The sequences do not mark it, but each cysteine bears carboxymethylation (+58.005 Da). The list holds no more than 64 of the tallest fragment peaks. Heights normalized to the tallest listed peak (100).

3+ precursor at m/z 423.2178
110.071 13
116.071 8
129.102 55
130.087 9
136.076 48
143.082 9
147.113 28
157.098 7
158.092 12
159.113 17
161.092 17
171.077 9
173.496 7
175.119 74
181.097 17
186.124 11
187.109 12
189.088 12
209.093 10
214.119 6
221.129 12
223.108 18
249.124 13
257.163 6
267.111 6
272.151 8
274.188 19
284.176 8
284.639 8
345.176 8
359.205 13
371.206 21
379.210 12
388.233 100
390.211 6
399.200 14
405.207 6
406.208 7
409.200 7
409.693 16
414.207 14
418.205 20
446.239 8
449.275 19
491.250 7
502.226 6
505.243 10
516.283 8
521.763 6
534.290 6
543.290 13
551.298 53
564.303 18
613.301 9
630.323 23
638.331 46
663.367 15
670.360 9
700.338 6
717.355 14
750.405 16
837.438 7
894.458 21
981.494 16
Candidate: KKGDSNSYNVR 99%
PTMs: none
Elemental formula: C52H86N18O19
Monoisotopic mass: 1266.6317 Da
Matched intensity: 48%
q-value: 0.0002
From protein: Ephrin type-A receptor 2 (EPHA2, P29317)
Protein positions: 475-485
Protein's organism: Homo sapiens
Measured neutral mass: 1266.632 Da
Order not shown by the fragments: G3-S5
Identified fragments:
110.071 13 none
116.071 8 none
129.102 55 b2++
130.087 9 none
136.076 48 imm(Y)
143.082 9 none
147.113 28 none
157.098 7 none
158.092 12 y1-NH3
159.113 17 none
161.092 17 none
171.077 9 none
173.496 7 none
175.119 74 y1
181.097 17 none
186.124 11 int. KG
187.109 12 none
189.088 12 none
209.093 10 none
214.119 6 int. NV
221.129 12 none
223.108 18 none
249.124 13 none
257.163 6 y2-NH3
267.111 6 none
272.151 8 none
274.188 19 y2
284.176 8 none
284.639 8 none
345.176 8 none
359.205 13 none
371.206 21 y3-NH3
379.210 12 none
388.233 100 y3
390.211 6 none
399.200 14 none
405.207 6 none
406.208 7 none
409.200 7 none
409.693 16 none
414.207 14 none
418.205 20 none
446.239 8 none
449.275 19 none
491.250 7 none
502.226 6 none
505.243 10 none
516.283 8 b5
521.763 6 none
534.290 6 none
543.290 13 none
551.298 53 y4
564.303 18 none
613.301 9 b6-NH3
630.323 23 b6
638.331 46 y5
663.367 15 none
670.360 9 none
700.338 6 b7-NH3
717.355 14 b7
750.405 16 none
837.438 7 none
894.458 21 none
981.494 16 none

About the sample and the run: The sample is from Homo sapiens. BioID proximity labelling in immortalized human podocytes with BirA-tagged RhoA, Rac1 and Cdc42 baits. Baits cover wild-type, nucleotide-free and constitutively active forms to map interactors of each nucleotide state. The sample: material: immortalized podocytes, streptavidin pulldown; treatment: BioID bait Rac1; genotype: wild type. Digestion enzyme: trypsin. Measured on Orbitrap Fusion.